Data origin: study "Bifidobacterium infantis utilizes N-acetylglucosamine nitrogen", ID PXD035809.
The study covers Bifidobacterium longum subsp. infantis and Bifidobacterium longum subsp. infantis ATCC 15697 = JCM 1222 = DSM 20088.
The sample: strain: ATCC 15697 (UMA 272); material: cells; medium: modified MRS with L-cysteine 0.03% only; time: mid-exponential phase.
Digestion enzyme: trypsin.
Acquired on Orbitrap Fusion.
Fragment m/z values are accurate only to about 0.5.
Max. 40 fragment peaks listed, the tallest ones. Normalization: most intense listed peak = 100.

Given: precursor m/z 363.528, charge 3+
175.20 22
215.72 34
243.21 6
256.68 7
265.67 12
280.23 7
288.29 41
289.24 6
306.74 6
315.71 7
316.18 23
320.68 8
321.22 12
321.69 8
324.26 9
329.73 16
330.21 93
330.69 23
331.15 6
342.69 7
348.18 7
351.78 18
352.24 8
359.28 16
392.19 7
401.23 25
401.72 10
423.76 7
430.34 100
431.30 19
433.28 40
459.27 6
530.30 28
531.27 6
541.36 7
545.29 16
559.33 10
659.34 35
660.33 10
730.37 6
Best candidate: NKTDAEAAIR (confidence 0.99)
PTMs: none
Calculated mass: 1087.5622 Da
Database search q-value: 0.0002
Protein match: Allergen V5/Tpx-1 family protein (Blon_1259, B7GRB7)
Residues: 723-732
Neutral mass: 1087.562 Da
Residues whose order the peaks leave open: N1-K2, T3-D4
Annotated peaks: 175.20 (y1), 215.72 (y4^2+), 243.21 (b2), 256.68 (b5-18^2+), 265.67 (b5^2+), 280.23 (y5^2+), 288.29 (y2), 306.74 (y6-18^2+), 315.71 (y6^2+), 321.22 (b6-18^2+), 330.21 (b6^2+), 359.28 (y3), 392.19 (b8-18^2+), 401.23 (b8^2+), 423.76 (y8^2+), 430.34 (y4), 459.27 (b4), 530.30 (b5), 531.27 (b5 M+1), 541.36 (y5-18), 559.33 (y5), 659.34 (b6), 660.33 (b6 M+1), 730.37 (b7)